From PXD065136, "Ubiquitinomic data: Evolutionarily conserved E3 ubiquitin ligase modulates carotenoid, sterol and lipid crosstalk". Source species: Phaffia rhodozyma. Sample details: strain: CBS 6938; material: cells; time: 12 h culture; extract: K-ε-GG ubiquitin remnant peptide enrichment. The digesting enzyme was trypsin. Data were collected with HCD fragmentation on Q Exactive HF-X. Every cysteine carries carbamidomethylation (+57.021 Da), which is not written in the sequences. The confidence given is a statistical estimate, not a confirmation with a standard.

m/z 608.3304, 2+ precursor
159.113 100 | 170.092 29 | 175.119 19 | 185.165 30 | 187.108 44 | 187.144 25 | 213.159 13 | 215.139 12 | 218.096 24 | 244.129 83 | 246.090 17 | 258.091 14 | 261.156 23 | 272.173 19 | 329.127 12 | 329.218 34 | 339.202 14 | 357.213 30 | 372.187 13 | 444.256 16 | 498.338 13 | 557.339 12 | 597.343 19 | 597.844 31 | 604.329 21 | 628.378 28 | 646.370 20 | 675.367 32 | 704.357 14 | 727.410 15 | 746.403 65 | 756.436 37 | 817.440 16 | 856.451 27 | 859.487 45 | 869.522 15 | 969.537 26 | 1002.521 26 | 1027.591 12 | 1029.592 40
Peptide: GMSALQALTAPR
Certainty: 99%
Other candidates: -
Theoretical neutral mass: 1214.6441 Da | Matched intensity: 17% | Bond coverage: 8 of 11 | Protein match: Glutathione hydrolase (A0A0F7SS40) | Stretches of unproven order: G1-M2, S3-A4, T9-A10
Annotation: y1 = 175.12 | b3-H2O = 258.09 | y2 = 272.17 | b4-H2O = 329.13 | y4 = 444.26 | y5 = 557.34 | y6 = 628.38 | y7 = 756.44 | y8 = 869.52 | y10 = 1027.59
Probably co-isolated: SVGLIAATLENK [z=2] - b2 = 187.11 | b3 = 244.13 | y2 = 261.16 | b4 = 357.21 | y5 = 604.33 | y6 = 675.37 | y7 = 746.40 | y8 = 859.49 | y10 = 1029.59